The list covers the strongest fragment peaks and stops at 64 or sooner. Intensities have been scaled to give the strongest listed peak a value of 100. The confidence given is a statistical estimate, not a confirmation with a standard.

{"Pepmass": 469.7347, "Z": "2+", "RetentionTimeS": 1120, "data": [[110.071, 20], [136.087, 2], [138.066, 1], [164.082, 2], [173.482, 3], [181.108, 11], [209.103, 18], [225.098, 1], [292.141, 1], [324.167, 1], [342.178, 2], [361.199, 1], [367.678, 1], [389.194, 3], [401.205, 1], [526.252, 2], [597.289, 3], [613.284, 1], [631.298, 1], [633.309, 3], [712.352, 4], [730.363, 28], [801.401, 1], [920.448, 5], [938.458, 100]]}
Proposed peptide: HAPPGHHSV [0.99]
PTMs: none
Molecular formula: C41H59N15O11
Monoisotopic mass: 937.4518 Da
Precursor error: +3.2 ppm
From protein: Poly [ADP-ribose] polymerase tankyrase-1 (TNKS, O95271)
Residues: 1270-1278
Taxon: Homo sapiens
Precursor neutral mass: 937.455 Da
Order not fixed by the main ion series: P4-H6, S8-V9
Labelled peaks: 110.071: imm. H; 181.108: a_2; 209.103: b_2; 225.098: internal HS; 292.141: internal PGH; 324.167: y_3-H2O; 342.178: y_3; 367.678: b_7^2+; 389.194: internal PPGH; 401.205: y_8^2+; 526.252: internal PPGHH; 597.289: b_6; 613.284: internal PPGHHS; 633.309: y_6; 712.352: y_7-H2O; 730.363: y_7; 801.401: y_8; 938.458: precursor

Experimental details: The sample derives from Homo sapiens. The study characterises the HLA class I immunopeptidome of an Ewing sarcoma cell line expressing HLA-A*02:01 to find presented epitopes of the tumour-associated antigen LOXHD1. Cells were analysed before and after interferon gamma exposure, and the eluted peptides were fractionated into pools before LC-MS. Recorded for this sample: run type: fraction series; strain: SK-N-MC expressing HLA-A*02:01; material: cells; health: Ewing sarcoma; treatment: untreated; extract: HLA class I peptides (bb7.2 immunoprecipitation); fraction: 8. Peptides analyzed as is, no protease digest. Analysis was carried out on Orbitrap Fusion.